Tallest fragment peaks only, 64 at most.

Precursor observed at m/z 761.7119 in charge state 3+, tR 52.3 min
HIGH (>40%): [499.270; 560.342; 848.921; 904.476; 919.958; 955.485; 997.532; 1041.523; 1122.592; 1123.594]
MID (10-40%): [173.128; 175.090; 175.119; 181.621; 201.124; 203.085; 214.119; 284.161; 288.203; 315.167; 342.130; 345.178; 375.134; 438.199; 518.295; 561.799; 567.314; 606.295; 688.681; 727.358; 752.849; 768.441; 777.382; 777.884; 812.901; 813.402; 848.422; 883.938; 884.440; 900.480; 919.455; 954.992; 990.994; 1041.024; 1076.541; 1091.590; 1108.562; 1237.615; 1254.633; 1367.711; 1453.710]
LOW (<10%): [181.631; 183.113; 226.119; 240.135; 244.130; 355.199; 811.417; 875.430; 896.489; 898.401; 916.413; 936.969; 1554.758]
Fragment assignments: 560.342 [y5] | 900.480 [y8 +PQD] | 997.532 [y9 +P] | 499.270 [y9(2+)] | 1254.633 [y11 +EQ] | 1367.711 [y12 +L] | 904.476 [y16(2+)] | 954.992 [y17(2+) +T] | 1041.024 [y19(2+) +GD] | 1076.541 [y20(2+) +A] | 203.085 [b2 +MA] | 375.134 [b4 +GD] | 916.413 [b9] | 1108.562 [y10-17] | 1237.615 [y11-17] | 898.401 [b9-18] | 175.090 [a2] | 438.199 [int. PPQD] | 1041.523 [y19(2+) 13C]
Peptide candidates:
1. MAGDTPELTLEQPPQDPSTKK: 0.90
Theoretical neutral mass: 2282.1100 Da | Mass error: +1.7 ppm | Share of listed intensity explained: 41% | Precursor neutral mass: 2282.114 Da | Stretches of unproven order: G3-D4, P6-T9, E11-Q12, P14-D16, P17-K21

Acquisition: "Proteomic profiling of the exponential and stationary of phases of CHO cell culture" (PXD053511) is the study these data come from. Source species: Cricetulus griseus. Recorded for this sample: strain: CHO-K1GS (non-antibody producing); material: cell pellet; medium: CD FortiCHO with 4 mM L-glutamine; treatment: cycloheximide before harvest; dose: 100 µg/ml for 5 min; time: 96 h (exponential phase). The protease here was trypsin. Acquisition details: instrument Orbitrap Eclipse, fragmentation HCD.